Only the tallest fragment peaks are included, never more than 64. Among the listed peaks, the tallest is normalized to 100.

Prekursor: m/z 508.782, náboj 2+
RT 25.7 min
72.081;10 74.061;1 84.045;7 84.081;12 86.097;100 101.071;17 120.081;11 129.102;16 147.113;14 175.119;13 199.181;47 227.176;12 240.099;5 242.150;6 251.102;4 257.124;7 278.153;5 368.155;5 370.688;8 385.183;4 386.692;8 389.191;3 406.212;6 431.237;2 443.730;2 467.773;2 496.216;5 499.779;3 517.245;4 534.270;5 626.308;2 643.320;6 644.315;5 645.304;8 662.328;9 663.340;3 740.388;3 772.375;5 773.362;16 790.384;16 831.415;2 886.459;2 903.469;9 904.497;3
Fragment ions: Imm-Q-NH3 = 84.05, Imm-K-NH3 = 84.08, Imm-L/I = 86.10, Imm-Q = 101.07, y1-H2O = 129.10, y1 = 147.11, a2 = 199.18, b2 = 227.18, internal LQ = 242.15, internal QQ = 257.12, y2 = 278.15, internal QQQ = 385.18, y3 = 406.21, y7-NH3^2+ = 443.73, prec-H2O^2+ = 499.78, y4-NH3 = 517.25, y4 = 534.27, y5-NH3 = 645.30, y5 = 662.33, y6-NH3 = 773.36, y6 = 790.38, y7 = 903.47
Interpretation: ILQQQQMK, 99%
Mods: none
Elemental formula: C43H77N13O13S
Theoretical neutral mass: 1015.5485 Da
Bonds covered: 7 of 7
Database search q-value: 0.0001
Stretches of unproven order: none

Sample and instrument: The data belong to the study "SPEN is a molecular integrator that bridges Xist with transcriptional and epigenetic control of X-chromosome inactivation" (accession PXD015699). The sample originates from Mus musculus. Sample conditions: material: nuclear extract; extract: GFP-trap immunoprecipitate. The protein sample was treated with trypsin for digestion. The instrument in this experiment was Q Exactive HF-X; ions were fragmented by HCD.